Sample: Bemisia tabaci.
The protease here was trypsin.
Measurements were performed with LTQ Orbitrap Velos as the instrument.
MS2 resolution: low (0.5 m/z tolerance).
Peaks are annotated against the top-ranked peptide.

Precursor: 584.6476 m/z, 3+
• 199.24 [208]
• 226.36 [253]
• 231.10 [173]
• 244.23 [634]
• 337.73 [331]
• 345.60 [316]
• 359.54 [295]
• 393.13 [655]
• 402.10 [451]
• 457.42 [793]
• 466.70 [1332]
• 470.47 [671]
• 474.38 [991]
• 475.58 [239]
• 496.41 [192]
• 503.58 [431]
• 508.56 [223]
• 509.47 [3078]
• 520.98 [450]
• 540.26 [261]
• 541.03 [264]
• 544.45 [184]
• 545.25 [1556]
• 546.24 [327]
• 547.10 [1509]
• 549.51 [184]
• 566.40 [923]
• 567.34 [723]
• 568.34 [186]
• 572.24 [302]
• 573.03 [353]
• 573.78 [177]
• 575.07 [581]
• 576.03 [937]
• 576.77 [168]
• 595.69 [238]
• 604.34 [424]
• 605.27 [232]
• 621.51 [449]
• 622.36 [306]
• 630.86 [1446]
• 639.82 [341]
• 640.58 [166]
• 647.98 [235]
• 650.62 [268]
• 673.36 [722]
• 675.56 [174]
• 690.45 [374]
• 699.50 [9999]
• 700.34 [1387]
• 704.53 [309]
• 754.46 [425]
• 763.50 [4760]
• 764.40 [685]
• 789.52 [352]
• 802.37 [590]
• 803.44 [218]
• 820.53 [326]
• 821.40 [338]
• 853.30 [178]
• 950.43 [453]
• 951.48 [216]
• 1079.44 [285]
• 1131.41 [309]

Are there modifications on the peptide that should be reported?
No modifications to list.

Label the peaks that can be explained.
a2 199.24, y4 or b4-18 474.38, y13^3 509.47, b9^2 540.26, y5 545.25, y5 M+1 546.24, y14^3 547.10, y10^2 566.40, y11^2 or b11-18^2 630.86, b11^2 639.82, y6 673.36, y12^2 699.50, b12^2 704.53, y13^2 763.50, b14^2 789.52, y7 802.37, b7 821.40, b8 950.43, b8 M+1 951.48, b9 1079.44

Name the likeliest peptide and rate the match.
ILKHEAEEEKAEVAR [secure]